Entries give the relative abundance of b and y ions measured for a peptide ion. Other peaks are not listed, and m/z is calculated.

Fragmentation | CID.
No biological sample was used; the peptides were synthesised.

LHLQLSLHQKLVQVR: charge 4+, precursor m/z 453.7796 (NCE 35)
175.119(0.09) "y1" | 182.621(0.01) "b3++" | 201.627(0.12) "y3++" | 251.150(0.76) "b2" | 251.161(0.76) "y4++" | 274.187(0.07) "y2" | 303.192(0.05) "b5++" | 307.703(0.07) "y5++" | 336.542(0.32) "y8+++" | 346.708(0.09) "b6++"
357.542(0.04) "b9+++" | 364.234(0.21) "b3" | 371.750(0.07) "y6++" | 374.237(0.09) "y9+++" | 400.240(0.09) "b10+++" | 402.246(0.45) "y3" | 403.247(0.16) "y10+++" | 403.250(0.16) "b7++" | 437.935(0.13) "b11+++" | 440.942(0.19) "y11+++"
470.958(0.10) "b12+++" | 471.780(0.16) "b8++" | 492.293(0.16) "b4" | 501.314(0.33) "y4" | 504.309(0.72) "y8++" | 513.644(0.07) "b13+++" | 521.323(1.00) "y13+++" | 535.809(0.05) "b9++" | 546.667(0.07) "b14+++" | 560.851(0.50) "y9++"
567.009(0.55) "y14+++" | 599.856(0.09) "b10++" | 604.367(0.48) "y10++" | 605.377(0.30) "b5" | 614.398(0.24) "y5" | 656.398(0.06) "b11++" | 660.909(0.49) "y11++" | 692.409(0.11) "b6" | 724.938(0.11) "y12++" | 742.493(0.07) "y6"
781.480(0.01) "y13++" | 805.493(0.04) "b7" | 819.496(0.01) "b14++" | 870.552(0.03) "y7" | 942.552(0.01) "b8" | 1070.611(0.01) "b9"

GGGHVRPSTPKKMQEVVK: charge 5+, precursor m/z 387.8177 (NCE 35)
115.050(0.04) "b2" | 123.594(0.01) "y2++" | 147.113(0.10) "y1" | 155.069(0.01) "b4++" | 172.072(0.01) "b3" | 173.128(0.01) "y3++" | 221.122(0.01) "b7+++" | 246.181(0.05) "y2" | 250.133(0.01) "b8+++" | 282.654(0.09) "b6++"
283.816(0.01) "b9+++" | 287.834(0.01) "y7+++" | 301.679(0.01) "y5++" | 309.131(0.06) "b4" | 316.167(0.01) "b10+++" | 330.532(0.01) "y8+++" | 331.180(0.02) "b7++" | 345.250(0.10) "y3" | 358.865(0.04) "b11+++" | 362.883(0.15) "y9+++"
374.696(0.11) "b8++" | 396.565(0.04) "y10+++" | 401.563(0.05) "b12+++" | 425.220(0.06) "b9++" | 425.576(0.08) "y11+++" | 431.247(0.08) "y7++" | 445.243(0.14) "b13+++" | 457.927(0.22) "y12+++" | 473.746(0.01) "b10++" | 474.292(0.08) "y4"
487.930(0.07) "b14+++" | 495.294(0.06) "y8++" | 530.944(0.14) "b15+++" | 537.794(0.03) "b11++" | 542.984(0.25) "y14+++" | 543.821(0.12) "y9++" | 563.967(1.00) "b16+++" | 564.300(1.00) "b6" | 588.670(0.01) "y15+++" | 594.344(0.02) "y10++"
596.989(0.02) "b17+++" | 602.351(0.02) "y5" | 607.677(0.01) "y16+++" | 626.684(0.01) "y17+++" | 637.860(0.01) "y11++" | 661.353(0.01) "b7" | 667.362(0.01) "b13++" | 686.387(0.01) "y12++" | 731.391(0.01) "b14++" | 733.391(0.02) "y6"
748.385(0.01) "b8" | 795.912(0.01) "b15++" | 845.446(0.01) "b16++" | 849.433(0.01) "b9" | 861.486(0.01) "y7" | 989.581(0.01) "y8"

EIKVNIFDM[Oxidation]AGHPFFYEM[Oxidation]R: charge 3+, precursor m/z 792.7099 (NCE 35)
226.102(0.01) "y3++" | 243.134(0.01) "b2" | 322.154(0.14) "y2" | 349.216(0.01) "b6++" | 371.229(0.02) "b3" | 381.168(0.01) "y5++" | 451.197(0.02) "y3" | 470.297(0.09) "b4" | 480.263(0.01) "b8++" | 503.229(0.21) "y7++"
553.781(0.01) "b9++" | 571.758(0.02) "y8++" | 584.340(0.02) "b5" | 589.300(0.02) "b10++" | 600.269(0.03) "y9++" | 614.260(0.06) "y4" | 635.787(0.04) "y10++" | 686.340(0.20) "b12++" | 697.424(0.09) "b6" | 709.305(0.40) "y11++"
734.866(0.04) "b13++" | 761.329(0.14) "y5" | 808.401(0.11) "b14++" | 840.353(0.61) "y13++" | 844.493(0.01) "b7" | 881.935(0.02) "b15++" | 896.895(0.20) "y14++" | 908.397(0.05) "y6" | 953.916(1.00) "y15++" | 959.520(0.06) "b8"
963.466(0.04) "b16++" | 1003.450(0.60) "y16++" | 1005.450(0.64) "y7" | 1027.988(0.13) "b17++" | 1101.505(0.03) "b18++" | 1124.040(0.01) "y18++" | 1142.509(0.03) "y8" | 1177.592(0.01) "b10" | 1199.530(0.03) "y9" | 1234.614(0.01) "b11"
1270.567(0.01) "y10" | 1371.673(0.02) "b12" | 1468.725(0.01) "b13" | 1532.630(0.01) "y12"

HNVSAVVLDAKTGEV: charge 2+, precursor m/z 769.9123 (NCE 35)
252.109(0.09) "b2" | 304.150(0.01) "y3" | 351.178(0.20) "b3" | 354.195(0.06) "b7++" | 405.198(0.14) "y4" | 438.210(0.05) "b4" | 466.258(0.03) "y9++" | 468.251(0.11) "b9++" | 503.769(0.06) "b10++" | 509.247(0.25) "b5"
533.293(0.17) "y5" | 551.311(0.06) "y11++" | 567.817(0.06) "b11++" | 604.330(1.00) "y6" | 608.315(0.65) "b6" | 618.341(0.31) "b12++" | 644.361(0.03) "y13++" | 646.852(0.25) "b13++" | 701.383(0.08) "y14++" | 707.383(0.71) "b7"
711.373(0.82) "b14++" | 719.357(0.58) "y7" | 820.468(0.49) "b8" | 832.441(0.49) "y8" | 931.509(0.59) "y9" | 935.495(0.88) "b9" | 1006.532(0.50) "b10" | 1030.578(0.43) "y10" | 1101.615(0.13) "y11" | 1134.627(0.25) "b11"
1188.647(0.49) "y12" | 1235.674(0.03) "b12" | 1287.715(0.30) "y13" | 1292.696(0.02) "b13" | 1401.758(0.18) "y14"

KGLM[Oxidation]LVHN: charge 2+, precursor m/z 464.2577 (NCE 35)
133.061(0.02) "y1" | 186.124(0.03) "b2" | 270.120(0.32) "y2" | 280.167(0.02) "b5++" | 299.208(0.03) "b3" | 315.157(0.03) "y5++" | 329.701(0.05) "b6++" | 369.188(0.09) "y3" | 371.699(0.05) "y6++" | 398.231(1.00) "b7++"
400.210(0.05) "y7++" | 446.243(0.54) "b4" | 559.327(0.11) "b5" | 629.308(0.19) "y5" | 658.396(0.73) "b6" | 742.392(0.05) "y6" | 795.455(0.28) "b7" | 799.413(0.45) "y7"

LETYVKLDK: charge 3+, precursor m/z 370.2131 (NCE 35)
147.113(0.02) "y1" | 188.116(0.01) "y3++" | 243.134(0.17) "b2" | 252.163(0.01) "y4++" | 262.140(0.01) "y2" | 301.697(0.01) "y5++" | 344.182(0.01) "b3" | 375.224(0.01) "y3" | 383.229(0.02) "y6++" | 433.753(1.00) "y7++"
481.763(0.03) "b8++" | 498.274(0.35) "y8++" | 503.319(0.02) "y4" | 507.245(0.01) "b4" | 602.387(0.04) "y5" | 606.313(0.01) "b5" | 734.408(0.01) "b6" | 765.451(0.01) "y6" | 866.498(0.01) "y7"

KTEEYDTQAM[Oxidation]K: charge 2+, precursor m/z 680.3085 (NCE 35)
230.150(0.13) "b2" | 294.148(0.05) "y2" | 326.153(0.02) "b5++" | 355.163(0.08) "y6++" | 359.193(0.10) "b3" | 365.185(0.13) "y3" | 434.190(0.01) "b7++" | 488.235(0.26) "b4" | 493.244(0.07) "y4" | 498.219(0.10) "b8++"
565.737(0.15) "y9++" | 594.292(1.00) "y5" | 607.256(0.23) "b10++" | 616.261(0.50) "y10++" | 651.298(0.23) "b5" | 709.319(0.33) "y6" | 766.325(0.87) "b6" | 867.373(0.18) "b7" | 872.382(0.42) "y7" | 995.432(0.18) "b8"
1001.424(0.35) "y8" | 1066.469(0.45) "b9" | 1130.467(0.35) "y9" | 1213.504(0.34) "b10" | 1231.515(0.82) "y10"

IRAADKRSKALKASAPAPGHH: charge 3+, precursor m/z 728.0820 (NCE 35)
264.150(0.01) "b5++" | 270.192(0.01) "b2" | 293.136(0.01) "y2" | 308.154(0.01) "y6++" | 328.198(0.01) "b6++" | 341.230(0.01) "b3" | 350.157(0.01) "y3" | 387.188(0.01) "y8++" | 406.248(0.01) "b7++" | 412.267(0.01) "b4"
422.707(0.01) "y9++" | 447.210(0.16) "y4" | 449.764(0.01) "b8++" | 513.812(0.02) "b9++" | 518.247(0.01) "y5" | 527.294(0.79) "b5" | 543.296(0.01) "y11++" | 549.331(0.01) "b10++" | 605.873(0.02) "b11++" | 615.300(0.07) "y6"
642.862(0.02) "y13++" | 655.389(0.01) "b6" | 705.439(0.03) "b13++" | 748.955(0.02) "b14++" | 773.369(0.02) "y8" | 784.473(0.12) "b15++" | 811.490(0.03) "b7" | 828.476(1.00) "y16++" | 833.000(0.01) "b16++" | 844.406(0.04) "y9"
868.518(0.51) "b17++" | 885.990(0.01) "y17++" | 898.522(0.01) "b8" | 917.044(0.02) "b18++" | 921.508(0.01) "y18++" | 945.555(0.09) "b19++" | 957.027(0.04) "y19++" | 972.501(0.01) "y10" | 1014.085(0.50) "b20++" | 1026.617(0.01) "b9"
1085.585(0.01) "y11" | 1097.654(0.01) "b10" | 1156.622(0.01) "y12" | 1210.738(0.02) "b11" | 1284.717(0.01) "y13" | 1371.749(0.01) "y14"

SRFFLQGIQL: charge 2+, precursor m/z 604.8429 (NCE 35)
244.140(0.05) "b2" | 260.160(0.33) "y2" | 326.184(0.01) "b5++" | 373.245(0.02) "y3" | 390.214(0.01) "b6++" | 391.209(0.02) "b3" | 418.724(0.05) "b7++" | 430.266(0.11) "y4" | 475.266(0.57) "b8++" | 538.277(0.12) "b4"
539.296(0.85) "b9++" | 558.325(0.19) "y5" | 561.327(0.01) "y9++" | 651.361(0.27) "b5" | 671.409(0.08) "y6" | 779.420(0.49) "b6" | 818.477(0.02) "y7" | 836.441(0.12) "b7" | 949.525(1.00) "b8" | 965.545(0.07) "y8"
1077.584(0.04) "b9"

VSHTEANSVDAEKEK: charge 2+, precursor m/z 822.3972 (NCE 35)
276.155(0.05) "y2" | 324.167(0.09) "b3" | 370.172(0.01) "b7++" | 404.250(0.22) "y3" | 425.214(0.08) "b4" | 463.222(0.37) "b9++" | 520.736(0.06) "b10++" | 533.293(0.06) "y4" | 554.257(0.18) "b5" | 556.254(0.04) "b11++"
604.330(0.59) "y5" | 610.294(0.04) "y11++" | 625.294(0.19) "b6" | 660.818(0.04) "y12++" | 719.357(0.35) "y6" | 729.347(0.75) "y13++" | 739.337(0.27) "b7" | 749.344(1.00) "b14++" | 772.863(0.58) "y14++" | 905.457(0.23) "y8"
925.437(0.20) "b9" | 1019.500(0.42) "y9" | 1040.464(0.49) "b10" | 1090.537(0.71) "y10" | 1111.501(0.20) "b11" | 1219.580(0.27) "y11" | 1240.544(0.36) "b12" | 1320.628(0.49) "y12" | 1368.639(0.15) "b13"

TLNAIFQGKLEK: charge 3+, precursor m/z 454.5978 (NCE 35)
147.113(0.01) "y1" | 215.139(0.12) "b2" | 276.155(0.01) "y2" | 287.682(0.01) "y5++" | 329.182(0.01) "b3" | 351.711(0.01) "y6++" | 389.239(0.01) "y3" | 400.219(0.01) "b4" | 425.245(0.03) "y7++" | 481.787(0.04) "y8++"
487.277(0.01) "b9++" | 513.303(0.01) "b5" | 517.306(0.07) "y9++" | 517.334(0.07) "y4" | 574.327(1.00) "y10++" | 574.356(1.00) "y5" | 608.340(0.01) "b11++" | 630.869(0.05) "y11++" | 660.372(0.01) "b6" | 702.414(0.01) "y6"
788.430(0.01) "b7" | 849.483(0.01) "y7" | 962.567(0.01) "y8" | 973.547(0.01) "b9"